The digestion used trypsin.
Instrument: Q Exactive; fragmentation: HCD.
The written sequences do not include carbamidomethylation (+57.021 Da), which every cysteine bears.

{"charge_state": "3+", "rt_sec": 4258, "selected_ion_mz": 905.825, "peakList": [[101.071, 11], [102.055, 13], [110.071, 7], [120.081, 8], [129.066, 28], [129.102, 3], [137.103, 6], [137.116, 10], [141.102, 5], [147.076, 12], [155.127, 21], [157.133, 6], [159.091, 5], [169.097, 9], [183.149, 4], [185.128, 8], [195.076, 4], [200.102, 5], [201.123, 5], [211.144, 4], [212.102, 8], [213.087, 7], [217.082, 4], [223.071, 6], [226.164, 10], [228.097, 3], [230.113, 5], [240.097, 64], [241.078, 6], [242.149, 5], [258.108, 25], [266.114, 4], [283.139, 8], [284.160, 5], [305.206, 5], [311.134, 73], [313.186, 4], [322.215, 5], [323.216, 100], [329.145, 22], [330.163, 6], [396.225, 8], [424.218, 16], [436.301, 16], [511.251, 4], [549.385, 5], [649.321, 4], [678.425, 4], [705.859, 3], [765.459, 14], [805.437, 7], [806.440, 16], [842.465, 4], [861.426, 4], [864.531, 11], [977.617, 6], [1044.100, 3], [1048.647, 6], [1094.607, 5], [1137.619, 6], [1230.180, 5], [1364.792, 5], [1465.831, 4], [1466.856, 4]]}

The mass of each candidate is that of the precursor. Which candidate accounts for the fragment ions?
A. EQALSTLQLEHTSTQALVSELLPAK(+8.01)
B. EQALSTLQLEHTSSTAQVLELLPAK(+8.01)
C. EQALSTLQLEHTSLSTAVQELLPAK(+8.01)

A
Per candidate, the matched b and y ions number 15 for A, 11 for B and 11 for C.

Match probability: 0.99
Peaks accounted for: y1 +K(+8.01) at 155.127 | y2 +A at 226.164 | y3 +P at 323.216 | y4 +L at 436.301 | y5 +L at 549.385 | y6 +E at 678.425 | y7 +S at 765.459 | y8 +V at 864.531 | y9 +L at 977.617 | y10 +A at 1048.647 | y13 +STQ at 1364.792 | y14 +T at 1465.831 | y21^2 at 1137.619 | b2 +EQ at 258.108 | b3 +A at 329.145 | y1-H2O at 137.116 | y3-H2O at 305.206 | b2-H2O at 240.097 | b2-NH3 at 241.078 | b3-H2O at 311.134 | b4-H2O at 424.218 | b5-H2O at 511.251 | b16-NH3^2 at 861.426 | a1 at 102.055 | a2 at 230.113 | int. PA-CO at 141.102 | int. AL-CO at 157.133 | int. PA at 169.097 | int. LP-CO at 183.149 | int. AL at 185.128 | int. QA at 200.102 | int. LS at 201.123 | int. LP at 211.144 | int. SE at 217.082 | int. LQ at 242.149 | int. QAL at 313.186 | int. SEL at 330.163 | imm. Q at 101.071 | imm. H at 110.071